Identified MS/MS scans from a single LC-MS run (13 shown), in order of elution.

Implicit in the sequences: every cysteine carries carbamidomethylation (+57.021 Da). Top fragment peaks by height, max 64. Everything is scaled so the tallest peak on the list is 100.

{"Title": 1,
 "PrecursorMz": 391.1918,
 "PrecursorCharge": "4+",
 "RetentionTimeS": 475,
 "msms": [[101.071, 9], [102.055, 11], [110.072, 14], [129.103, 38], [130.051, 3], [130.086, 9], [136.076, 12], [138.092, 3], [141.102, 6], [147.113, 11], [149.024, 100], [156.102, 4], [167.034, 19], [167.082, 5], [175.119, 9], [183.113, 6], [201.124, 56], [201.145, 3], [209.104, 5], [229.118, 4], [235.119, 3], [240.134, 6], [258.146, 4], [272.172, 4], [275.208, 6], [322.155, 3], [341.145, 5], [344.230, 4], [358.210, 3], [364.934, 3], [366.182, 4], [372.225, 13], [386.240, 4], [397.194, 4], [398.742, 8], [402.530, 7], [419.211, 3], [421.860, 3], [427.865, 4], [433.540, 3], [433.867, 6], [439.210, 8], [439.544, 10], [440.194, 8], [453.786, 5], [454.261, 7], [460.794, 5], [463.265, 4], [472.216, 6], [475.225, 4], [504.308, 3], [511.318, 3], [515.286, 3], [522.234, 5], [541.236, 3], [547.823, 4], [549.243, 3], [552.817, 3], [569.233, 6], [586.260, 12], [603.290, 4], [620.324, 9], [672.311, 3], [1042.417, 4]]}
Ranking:
1. DLQGRDEQSEEKK, 0.99
Chemical formula: C62H104N20O27 | Protein match: Myosin-9 (MYH9, P35579) | Order not fixed by the main ion series: D1-L2, G4-Q8, S9-E11
Fragment ions: 201.124 a2, 129.103 y1-H2O, 102.055 E immonium, 147.113 y1, 130.086 y1-NH3, 620.324 y5, 101.071 Q immonium, 402.530 y10³⁺, 275.208 y2, 386.240 y3-H2O, 229.118 b2, 258.146 y4-H2O²⁺, 603.290 y10²⁺, 366.182 y6-NH3²⁺, 515.286 y4-H2O

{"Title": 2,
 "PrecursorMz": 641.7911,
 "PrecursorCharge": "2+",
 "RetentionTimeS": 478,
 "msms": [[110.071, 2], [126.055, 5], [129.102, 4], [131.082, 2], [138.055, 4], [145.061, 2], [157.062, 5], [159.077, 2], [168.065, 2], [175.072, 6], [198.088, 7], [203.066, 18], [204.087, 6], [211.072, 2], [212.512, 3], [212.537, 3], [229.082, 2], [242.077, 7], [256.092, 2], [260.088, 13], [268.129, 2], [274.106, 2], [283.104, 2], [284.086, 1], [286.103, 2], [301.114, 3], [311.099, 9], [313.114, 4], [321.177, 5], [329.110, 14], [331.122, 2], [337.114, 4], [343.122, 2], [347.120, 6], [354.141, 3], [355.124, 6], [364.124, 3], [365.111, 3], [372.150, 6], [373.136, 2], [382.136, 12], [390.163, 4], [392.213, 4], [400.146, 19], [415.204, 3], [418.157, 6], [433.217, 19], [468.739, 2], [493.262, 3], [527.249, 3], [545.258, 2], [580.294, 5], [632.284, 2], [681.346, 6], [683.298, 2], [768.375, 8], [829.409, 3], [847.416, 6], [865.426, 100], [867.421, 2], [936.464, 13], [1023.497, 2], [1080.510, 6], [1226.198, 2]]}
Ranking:
1. SDGSAPSTSTASSK, 0.99
Chemical formula: C49H83N15O25 | Protein match: RNA-binding protein 15 (RBM15, Q96T37) | Order not fixed by the main ion series: S1-D2, S12-K14
Fragment ions: 865.426 y9, 400.146 b5-H2O, 433.217 y9²⁺, 203.066 b2, 329.110 b4-H2O, 260.088 b3, 936.464 y10, 768.375 y8, 242.077 b3-H2O, 418.157 b5, 347.120 b4, 847.416 y9-H2O, 681.346 y7, 1080.510 y12, 175.072 a2, 580.294 y6, 321.177 y3, 390.163 a5, 392.213 y4, 129.102 y1-H2O, 493.262 y5, 159.077 internal-SA, 145.061 internal-GS, 468.739 y10²⁺, 545.258 internal-PSTSTA, 1023.497 y11, 131.082 internal-SA-CO, 331.122 internal-DGSA

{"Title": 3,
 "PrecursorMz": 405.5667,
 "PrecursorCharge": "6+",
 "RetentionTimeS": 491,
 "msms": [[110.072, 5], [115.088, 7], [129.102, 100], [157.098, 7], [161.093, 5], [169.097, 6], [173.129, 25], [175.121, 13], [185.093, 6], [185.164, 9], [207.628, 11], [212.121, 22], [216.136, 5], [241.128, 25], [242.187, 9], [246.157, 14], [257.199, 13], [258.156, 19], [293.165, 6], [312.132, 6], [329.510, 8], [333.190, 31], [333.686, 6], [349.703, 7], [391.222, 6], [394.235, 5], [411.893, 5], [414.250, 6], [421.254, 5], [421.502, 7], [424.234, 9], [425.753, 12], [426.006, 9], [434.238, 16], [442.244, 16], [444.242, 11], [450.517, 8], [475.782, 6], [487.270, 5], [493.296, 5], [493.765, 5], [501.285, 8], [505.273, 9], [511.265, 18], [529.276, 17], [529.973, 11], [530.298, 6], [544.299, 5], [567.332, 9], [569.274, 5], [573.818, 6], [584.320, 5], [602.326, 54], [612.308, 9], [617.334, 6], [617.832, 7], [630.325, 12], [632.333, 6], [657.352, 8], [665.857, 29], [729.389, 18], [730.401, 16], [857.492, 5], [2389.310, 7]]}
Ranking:
1. TRPSSTVIKKPSGGSSKKPATSAR, 0.99
Chemical formula: C102H182N34O34 | Protein match: Heterochromatin protein 1-binding protein 3 (HP1BP3, Q5SSJ5) | Order not fixed by the main ion series: T1-R2, P3-S4, I8-K10, G13-K18
Fragment ions: 602.326 y6, 333.190 y3, 665.857 y14²⁺, 241.128 b2-NH3, 258.156 b2, 511.265 b5-H2O, 729.389 b7, 529.276 b5, 434.238 y4, 442.244 b4, 246.157 y2, 175.121 y1, 257.199 internal-KK, 630.325 b6, 444.242 y14³⁺, 242.187 internal-IK, 424.234 b4-H2O, 612.308 b6-H2O, 567.332 y17³⁺, 505.273 y5, 657.352 y14-NH3²⁺, 617.832 y13²⁺+i, 157.098 internal-PS-CO, 169.097 internal-PA, 617.334 y13²⁺, 573.818 y12²⁺, 185.093 internal-PS, 414.250 a4, 487.270 y5-H2O, 584.320 y6-H2O, 421.254 y8-NH3²⁺, 411.893 y13³⁺, 216.136 internal-SK

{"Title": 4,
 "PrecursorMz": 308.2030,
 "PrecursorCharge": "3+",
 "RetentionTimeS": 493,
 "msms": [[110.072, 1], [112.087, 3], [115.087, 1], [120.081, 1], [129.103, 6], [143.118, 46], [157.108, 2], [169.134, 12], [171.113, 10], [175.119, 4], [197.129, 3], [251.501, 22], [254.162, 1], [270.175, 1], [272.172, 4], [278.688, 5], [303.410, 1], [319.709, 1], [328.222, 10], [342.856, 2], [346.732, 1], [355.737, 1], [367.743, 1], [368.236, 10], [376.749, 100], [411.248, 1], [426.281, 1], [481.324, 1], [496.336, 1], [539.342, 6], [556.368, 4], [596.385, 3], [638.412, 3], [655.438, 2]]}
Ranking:
1. AVPVKRPR, 0.99
Chemical formula: C41H75N15O9 | Protein match: RNA-binding protein Raly (RALY, Q9UKM9) | Order not fixed by the main ion series: K5-R6
Fragment ions: 376.749 y6²⁺, 143.118 a2, 251.501 y6³⁺, 169.134 internal-VP-CO, 328.222 y5²⁺, 368.236 y6-NH3²⁺, 171.113 b2, 539.342 y4-NH3, 278.688 y4²⁺, 556.368 y4, 175.119 y1, 272.172 y2, 197.129 internal-VP, 638.412 y5-NH3, 112.087 R-NH3 immonium, 655.438 y5, 157.108 y1-H2O, 319.709 y5-NH3²⁺, 426.281 y7²⁺, 270.175 y4-NH3²⁺, 481.324 internal-PVKR, 411.248 y3-NH3, 254.162 y2-H2O

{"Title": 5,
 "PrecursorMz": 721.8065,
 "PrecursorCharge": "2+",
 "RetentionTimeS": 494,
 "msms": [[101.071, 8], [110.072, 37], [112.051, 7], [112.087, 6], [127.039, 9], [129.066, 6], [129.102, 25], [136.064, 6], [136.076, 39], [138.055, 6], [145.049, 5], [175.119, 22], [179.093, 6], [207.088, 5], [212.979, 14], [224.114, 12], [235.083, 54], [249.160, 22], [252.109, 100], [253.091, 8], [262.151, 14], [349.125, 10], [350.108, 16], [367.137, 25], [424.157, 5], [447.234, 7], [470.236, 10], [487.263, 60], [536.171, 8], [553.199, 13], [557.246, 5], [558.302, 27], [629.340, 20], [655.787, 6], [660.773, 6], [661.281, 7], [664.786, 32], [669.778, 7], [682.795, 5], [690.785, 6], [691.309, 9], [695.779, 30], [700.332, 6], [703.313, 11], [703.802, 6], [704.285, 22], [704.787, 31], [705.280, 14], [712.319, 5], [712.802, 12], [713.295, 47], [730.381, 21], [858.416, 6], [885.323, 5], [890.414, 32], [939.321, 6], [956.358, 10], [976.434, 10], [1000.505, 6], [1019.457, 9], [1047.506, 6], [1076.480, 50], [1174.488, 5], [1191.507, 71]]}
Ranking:
1. NHDGECTAAPTNR, 0.99
Chemical formula: C55H87N21O23S | Protein match: Nuclear pore complex protein Nup160 (NUP160, Q12769) | Order not fixed by the main ion series: P10-N12
Fragment ions: 252.109 b2, 1191.507 y11, 487.263 y4, 235.083 b2-NH3, 1076.480 y10, 713.295 parent-NH3²⁺, 110.072 H immonium, 890.414 y8, 664.786 y12²⁺, 558.302 y5, 367.137 b3, 175.119 y1, 730.381 y7, 629.340 y6, 350.108 b3-NH3, 553.199 b5, 224.114 a2, 712.802 parent-H2O²⁺, 956.358 b9, 470.236 y4-NH3, 349.125 b3-H2O, 1019.457 y9, 536.171 b5-NH3, 939.321 b9-NH3, 655.787 y12-H2O²⁺, 112.087 R-NH3 immonium, 885.323 b8, 424.157 b4, 1174.488 y11-NH3

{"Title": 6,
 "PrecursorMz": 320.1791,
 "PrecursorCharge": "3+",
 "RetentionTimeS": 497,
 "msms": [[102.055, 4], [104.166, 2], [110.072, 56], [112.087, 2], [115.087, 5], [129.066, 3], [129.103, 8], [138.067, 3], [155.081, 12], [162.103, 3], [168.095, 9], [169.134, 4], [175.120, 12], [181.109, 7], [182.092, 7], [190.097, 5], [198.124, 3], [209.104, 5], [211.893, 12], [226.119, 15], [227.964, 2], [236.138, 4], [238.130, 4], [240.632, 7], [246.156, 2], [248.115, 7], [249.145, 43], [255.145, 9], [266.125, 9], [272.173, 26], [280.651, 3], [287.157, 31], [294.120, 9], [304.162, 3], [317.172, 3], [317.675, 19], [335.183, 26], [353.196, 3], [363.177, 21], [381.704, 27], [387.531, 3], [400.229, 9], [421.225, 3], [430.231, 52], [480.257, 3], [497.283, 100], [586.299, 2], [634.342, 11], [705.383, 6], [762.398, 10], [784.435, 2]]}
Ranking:
1. VPGAHPQPR, 0.99
Chemical formula: C42H67N15O11 | Protein match: Pericentrin (PCNT, O95613) | Order not fixed by the main ion series: none
Fragment ions: 497.283 y4, 110.072 H immonium, 430.231 y8²⁺, 249.145 y4²⁺, 287.157 y8³⁺, 381.704 y7²⁺, 272.173 y2, 363.177 internal-HPQ, 317.675 y5²⁺, 226.119 internal-PQ, 175.120 y1, 155.081 internal-PG, 634.342 y5, 762.398 y7, 400.229 y3, 266.125 internal-GAH, 255.145 y2-NH3, 181.109 internal-AH-CO, 240.632 y4-NH3²⁺, 705.383 y6, 209.104 internal-AH, 169.134 a2, 236.138 b3-H2O, 480.257 y4-NH3, 129.066 internal-GA, 198.124 internal-PQ-CO, 353.196 y6²⁺, 112.087 R-NH3 immonium

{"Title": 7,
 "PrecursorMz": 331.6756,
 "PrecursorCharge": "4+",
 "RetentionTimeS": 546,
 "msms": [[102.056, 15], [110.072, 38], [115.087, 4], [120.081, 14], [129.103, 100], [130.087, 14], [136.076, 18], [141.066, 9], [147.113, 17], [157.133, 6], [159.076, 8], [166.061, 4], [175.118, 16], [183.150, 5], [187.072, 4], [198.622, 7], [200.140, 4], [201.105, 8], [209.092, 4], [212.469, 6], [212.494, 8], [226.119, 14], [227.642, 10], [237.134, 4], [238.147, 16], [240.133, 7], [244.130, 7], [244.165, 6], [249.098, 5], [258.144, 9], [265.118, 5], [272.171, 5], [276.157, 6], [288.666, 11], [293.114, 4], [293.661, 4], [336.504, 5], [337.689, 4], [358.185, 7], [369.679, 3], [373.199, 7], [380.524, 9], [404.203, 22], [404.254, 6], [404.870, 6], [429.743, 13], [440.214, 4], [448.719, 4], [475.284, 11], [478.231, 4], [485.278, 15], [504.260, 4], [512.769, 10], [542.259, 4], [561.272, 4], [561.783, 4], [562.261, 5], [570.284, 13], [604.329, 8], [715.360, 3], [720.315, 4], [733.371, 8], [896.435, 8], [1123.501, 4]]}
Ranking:
1. LADKYEEAKEK, 0.99
Chemical formula: C58H94N14O21 | Protein match: Nuclear pore complex protein Nup88 (NUP88, Q99567) | Order not fixed by the main ion series: none
Fragment ions: 129.103 y1-H2O, 404.203 y10³⁺, 136.076 Y immonium, 147.113 y1, 238.147 y4²⁺, 102.056 E immonium, 130.087 y1-NH3, 570.284 y9²⁺, 475.284 y4, 512.769 y8²⁺, 380.524 y9³⁺, 258.144 y2-H2O, 896.435 y7, 604.329 y5, 733.371 y6, 358.185 y6-H2O²⁺, 404.254 y3, 276.157 y2, 157.133 a2, 448.719 y7²⁺, 561.272 y9-H2O²⁺, 478.231 internal-ADKY, 293.661 y5-H2O²⁺, 504.260 y8-NH3²⁺, 715.360 y6-H2O

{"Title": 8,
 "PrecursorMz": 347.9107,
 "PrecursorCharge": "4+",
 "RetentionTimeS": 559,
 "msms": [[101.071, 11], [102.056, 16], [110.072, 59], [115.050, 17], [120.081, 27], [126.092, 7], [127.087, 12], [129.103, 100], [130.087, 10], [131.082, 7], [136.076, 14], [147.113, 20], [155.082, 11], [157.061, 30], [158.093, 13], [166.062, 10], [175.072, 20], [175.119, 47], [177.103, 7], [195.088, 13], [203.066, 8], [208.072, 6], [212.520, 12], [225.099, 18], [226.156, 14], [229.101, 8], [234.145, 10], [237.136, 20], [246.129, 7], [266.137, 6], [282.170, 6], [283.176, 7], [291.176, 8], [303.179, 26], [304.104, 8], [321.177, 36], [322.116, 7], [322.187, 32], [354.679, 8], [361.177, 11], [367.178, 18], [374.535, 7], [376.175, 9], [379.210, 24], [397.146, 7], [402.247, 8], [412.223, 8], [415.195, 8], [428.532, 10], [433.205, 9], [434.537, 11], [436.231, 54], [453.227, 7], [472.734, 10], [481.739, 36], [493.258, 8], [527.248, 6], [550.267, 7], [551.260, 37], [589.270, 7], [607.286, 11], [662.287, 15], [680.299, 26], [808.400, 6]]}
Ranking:
1. SDSHGPKEDGGFR, 0.99
Chemical formula: C57H85N19O22 | Protein match: Cytoskeleton-associated protein 4 (CKAP4, Q07065) | Order not fixed by the main ion series: none
Fragment ions: 110.072 H immonium, 436.231 y4, 175.119 y1, 551.260 y5, 481.739 y9²⁺, 322.187 y2, 120.081 F immonium, 680.299 y6, 379.210 y3, 175.072 a2, 367.178 y10³⁺, 225.099 internal-SH, 115.050 internal-GG, 102.056 E immonium, 662.287 y6-H2O, 226.156 internal-PK, 195.088 internal-HG, 158.093 y1-NH3, 127.087 internal-GP-CO, 155.082 internal-GP, 434.537 y12³⁺, 472.734 y9-H2O²⁺, 203.066 b2, 412.223 internal-GPKE, 453.227 y8²⁺, 550.267 y10²⁺, 283.176 internal-GPK, 397.146 internal-DSHG, 527.248 internal-PKEDG, 808.400 y7

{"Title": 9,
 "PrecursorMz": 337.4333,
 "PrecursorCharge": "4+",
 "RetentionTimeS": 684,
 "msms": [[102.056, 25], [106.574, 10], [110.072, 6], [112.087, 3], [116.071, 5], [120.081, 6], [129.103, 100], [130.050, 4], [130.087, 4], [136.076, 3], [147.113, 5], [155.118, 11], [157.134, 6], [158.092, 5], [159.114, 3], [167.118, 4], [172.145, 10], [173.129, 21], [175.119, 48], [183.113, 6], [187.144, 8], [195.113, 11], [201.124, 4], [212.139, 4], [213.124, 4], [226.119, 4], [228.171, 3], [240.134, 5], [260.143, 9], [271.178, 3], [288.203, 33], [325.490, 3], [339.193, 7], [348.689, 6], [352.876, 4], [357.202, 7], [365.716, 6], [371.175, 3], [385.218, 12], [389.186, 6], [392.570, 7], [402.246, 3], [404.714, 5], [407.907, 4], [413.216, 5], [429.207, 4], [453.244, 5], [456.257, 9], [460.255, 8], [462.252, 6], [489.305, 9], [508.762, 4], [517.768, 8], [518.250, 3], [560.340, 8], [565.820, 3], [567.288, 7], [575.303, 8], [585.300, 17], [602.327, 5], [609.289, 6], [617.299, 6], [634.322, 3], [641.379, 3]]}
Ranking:
1. KMEEVKEANIR, 0.99
Chemical formula: C56H99N17O19S | Protein match: Poly [ADP-ribose] polymerase 1 (PARP1, P09874) | Order not fixed by the main ion series: K1-M2, E4-V5, E7-A8
Fragment ions: 175.119 y1, 288.203 y2, 102.056 E immonium, 585.300 y5-NH3, 385.218 y3-NH3, 456.257 y4-NH3, 260.143 b2, 357.202 y6-NH3²⁺, 389.186 b3, 617.299 b5, 365.716 y6²⁺, 158.092 y1-NH3, 602.327 y5, 429.207 b7-NH3²⁺, 112.087 R-NH3 immonium, 271.178 y2-NH3, 402.246 y3, 371.175 b3-H2O

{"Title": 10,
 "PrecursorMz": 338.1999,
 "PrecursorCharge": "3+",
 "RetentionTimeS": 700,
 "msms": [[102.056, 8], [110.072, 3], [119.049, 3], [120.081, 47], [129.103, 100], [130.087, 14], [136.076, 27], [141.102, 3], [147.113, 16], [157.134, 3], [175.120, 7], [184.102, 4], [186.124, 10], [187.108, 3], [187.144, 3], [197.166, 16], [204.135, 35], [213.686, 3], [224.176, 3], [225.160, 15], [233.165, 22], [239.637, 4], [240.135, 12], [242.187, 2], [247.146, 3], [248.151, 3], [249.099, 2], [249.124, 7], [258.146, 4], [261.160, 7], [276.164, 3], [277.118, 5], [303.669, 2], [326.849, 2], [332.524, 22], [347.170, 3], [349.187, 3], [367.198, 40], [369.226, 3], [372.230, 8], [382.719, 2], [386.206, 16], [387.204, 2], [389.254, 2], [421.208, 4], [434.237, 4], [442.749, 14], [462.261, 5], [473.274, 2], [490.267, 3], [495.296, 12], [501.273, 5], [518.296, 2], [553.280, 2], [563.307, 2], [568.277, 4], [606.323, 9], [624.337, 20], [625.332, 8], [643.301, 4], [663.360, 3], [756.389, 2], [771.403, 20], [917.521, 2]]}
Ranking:
1. KLFEKYGK, 0.99
Chemical formula: C49H77N11O12 | Protein match: Non-POU domain-containing octamer-binding protein (NONO, Q15233) | Order not fixed by the main ion series: none
Fragment ions: 129.103 y1-H2O, 120.081 F immonium, 367.198 y3, 204.135 y2, 136.076 Y immonium, 332.524 parent-NH3³⁺, 233.165 internal-LF-CO, 624.337 y5, 771.403 y6, 147.113 y1, 386.206 y6²⁺, 225.160 b2-NH3, 442.749 y7²⁺, 130.087 y1-NH3, 240.135 internal-EK-H2O, 495.296 y4, 186.124 b3-H2O²⁺, 606.323 y5-H2O, 102.056 E immonium, 372.230 b3-NH3, 261.160 internal-LF, 249.124 internal-FE-CO, 501.273 b4-NH3, 277.118 internal-FE, 568.277 internal-FEKY, 434.237 y7-NH3²⁺, 184.102 y3²⁺, 258.146 internal-EK, 239.637 y4-NH3²⁺, 421.208 internal-EKY, 248.151 y4²⁺, 187.108 y2-NH3, 349.187 y3-H2O, 224.176 b2-H2O, 389.254 b3, 518.296 b4, 242.187 b2, 303.669 y5-H2O²⁺

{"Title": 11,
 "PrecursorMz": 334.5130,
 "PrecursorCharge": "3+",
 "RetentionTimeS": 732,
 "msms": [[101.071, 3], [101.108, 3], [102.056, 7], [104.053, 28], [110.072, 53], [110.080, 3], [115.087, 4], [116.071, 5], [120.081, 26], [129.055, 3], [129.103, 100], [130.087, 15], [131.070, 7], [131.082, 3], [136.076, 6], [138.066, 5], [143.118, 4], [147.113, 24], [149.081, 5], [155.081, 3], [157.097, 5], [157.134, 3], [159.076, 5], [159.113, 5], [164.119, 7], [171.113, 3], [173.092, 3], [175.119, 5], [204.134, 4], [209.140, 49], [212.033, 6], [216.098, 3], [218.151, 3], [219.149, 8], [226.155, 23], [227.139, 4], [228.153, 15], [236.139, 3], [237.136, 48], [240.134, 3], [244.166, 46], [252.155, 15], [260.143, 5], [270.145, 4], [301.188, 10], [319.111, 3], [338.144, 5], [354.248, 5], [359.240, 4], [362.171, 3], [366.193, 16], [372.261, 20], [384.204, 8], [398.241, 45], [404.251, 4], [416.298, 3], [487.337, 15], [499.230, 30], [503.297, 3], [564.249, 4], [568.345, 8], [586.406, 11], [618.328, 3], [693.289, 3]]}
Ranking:
1. HVFDMKPK, 0.99
Chemical formula: C46H72N12O11S | Protein match: GTP-binding protein 4 (GTPBP4, Q9BZE4) | Order not fixed by the main ion series: H1-V2
Fragment ions: 129.103 y1-H2O, 110.072 H immonium, 209.140 a2, 237.136 b2, 244.166 y2, 499.230 b4, 104.053 M immonium, 120.081 F immonium, 147.113 y1, 226.155 y2-H2O, 372.261 y3, 366.193 b3-H2O, 252.155 y4²⁺, 130.087 y1-NH3, 384.204 b3, 260.143 internal-MK, 354.248 y3-H2O, 227.139 y2-NH3, 503.297 y4, 101.108 K immonium, 618.328 y5, 362.171 internal-VFD

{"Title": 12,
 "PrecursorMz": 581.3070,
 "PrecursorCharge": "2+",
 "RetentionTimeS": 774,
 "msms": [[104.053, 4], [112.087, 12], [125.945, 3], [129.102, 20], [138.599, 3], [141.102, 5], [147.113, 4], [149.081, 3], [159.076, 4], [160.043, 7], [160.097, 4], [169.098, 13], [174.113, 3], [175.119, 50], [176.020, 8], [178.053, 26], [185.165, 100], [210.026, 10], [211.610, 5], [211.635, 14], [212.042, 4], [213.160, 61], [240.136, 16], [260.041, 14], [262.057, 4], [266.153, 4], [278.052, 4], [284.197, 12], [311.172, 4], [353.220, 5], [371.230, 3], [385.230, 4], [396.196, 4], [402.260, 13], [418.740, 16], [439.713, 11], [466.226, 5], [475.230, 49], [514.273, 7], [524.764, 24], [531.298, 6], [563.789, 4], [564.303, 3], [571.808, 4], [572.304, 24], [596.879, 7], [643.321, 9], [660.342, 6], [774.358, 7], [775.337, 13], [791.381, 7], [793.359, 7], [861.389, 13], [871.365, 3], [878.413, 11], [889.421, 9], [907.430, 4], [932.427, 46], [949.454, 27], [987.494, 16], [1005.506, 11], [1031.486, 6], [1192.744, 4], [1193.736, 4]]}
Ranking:
1. LVASMEEARR, 0.99
Chemical formula: C47H84N16O16S | Protein match: Plectin (PLEC, Q15149) | Order not fixed by the main ion series: A8-R9
Fragment ions: 185.165 a2, 213.160 b2, 175.119 y1, 475.230 y8²⁺, 932.427 y8-NH3, 949.454 y8, 572.304 parent-H2O²⁺, 524.764 y9²⁺, 987.494 b9, 402.260 y3, 861.389 y7-NH3, 112.087 R-NH3 immonium, 284.197 b3, 439.713 y7²⁺, 878.413 y7, 643.321 y5-NH3, 791.381 y6, 774.358 y6-NH3, 514.273 y4-NH3, 531.298 y4, 1031.486 y9-NH3, 660.342 y5, 353.220 b4-H2O, 466.226 y8-H2O²⁺, 385.230 y3-NH3, 159.076 internal-AS, 396.196 y6²⁺, 104.053 M immonium, 371.230 b4

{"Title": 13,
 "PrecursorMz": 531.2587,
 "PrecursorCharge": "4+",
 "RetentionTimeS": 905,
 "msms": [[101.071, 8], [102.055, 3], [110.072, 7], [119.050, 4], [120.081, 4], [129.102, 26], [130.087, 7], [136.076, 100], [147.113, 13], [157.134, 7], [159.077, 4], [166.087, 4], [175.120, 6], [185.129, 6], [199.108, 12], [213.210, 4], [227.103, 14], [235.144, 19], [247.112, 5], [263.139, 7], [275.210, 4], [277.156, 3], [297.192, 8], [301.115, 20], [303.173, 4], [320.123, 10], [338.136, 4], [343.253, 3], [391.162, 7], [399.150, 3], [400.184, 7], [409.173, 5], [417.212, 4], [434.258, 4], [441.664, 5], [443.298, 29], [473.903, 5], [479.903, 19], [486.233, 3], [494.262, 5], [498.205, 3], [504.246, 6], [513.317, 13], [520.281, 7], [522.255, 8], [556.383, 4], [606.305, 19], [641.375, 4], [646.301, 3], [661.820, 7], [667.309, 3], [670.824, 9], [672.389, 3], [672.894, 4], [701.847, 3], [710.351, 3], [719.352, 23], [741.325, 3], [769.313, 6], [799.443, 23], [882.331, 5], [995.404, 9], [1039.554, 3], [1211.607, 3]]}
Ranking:
1. IASSYYPEGDGDSSHLPAKK, 0.99
Chemical formula: C93H140N24O33 | Protein match: Disks large homolog 5 (DLG5, Q8TDM6) | Order not fixed by the main ion series: I1-A2, S3-Y5, G9-D10, G11-D12, S13-H15, P17-A18
Fragment ions: 136.076 Y immonium, 443.298 y4, 129.102 y1-H2O, 719.352 y14²⁺, 479.903 y14³⁺, 606.305 y12²⁺, 227.103 internal-PE, 147.113 y1, 199.108 internal-PE-CO, 320.123 internal-SSY-H2O, 670.824 y13²⁺, 297.192 internal-PAK, 522.255 b5, 661.820 y13-H2O²⁺, 130.087 y1-NH3, 110.072 H immonium, 157.134 a2, 520.281 y10²⁺, 185.129 b2, 504.246 b5-H2O, 494.262 a5, 409.173 internal-ASSY, 338.136 internal-SSY, 275.210 y2, 159.077 internal-AS, 556.383 y5, 434.258 y8²⁺, 399.150 internal-PEGD, 710.351 y14-H2O²⁺, 102.055 E immonium, 667.309 b6-H2O, 1039.554 y10, 1211.607 y12

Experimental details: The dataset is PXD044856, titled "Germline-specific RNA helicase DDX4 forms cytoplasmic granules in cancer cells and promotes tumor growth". Sample organism: Homo sapiens. Immunoprecipitation with anti-DDX4 or control IgG; peptides separated on a 15 cm C18 nano-column with a 40 min gradient on Easy-nLC1200 coupled to Q Exactive HF, data-dependent top-10 HCD. Sample details: treatment: anti-DDX4 immunoprecipitation; extract: immunoprecipitate. Proteins were subjected to digestion with trypsin. Fragmentation | HCD.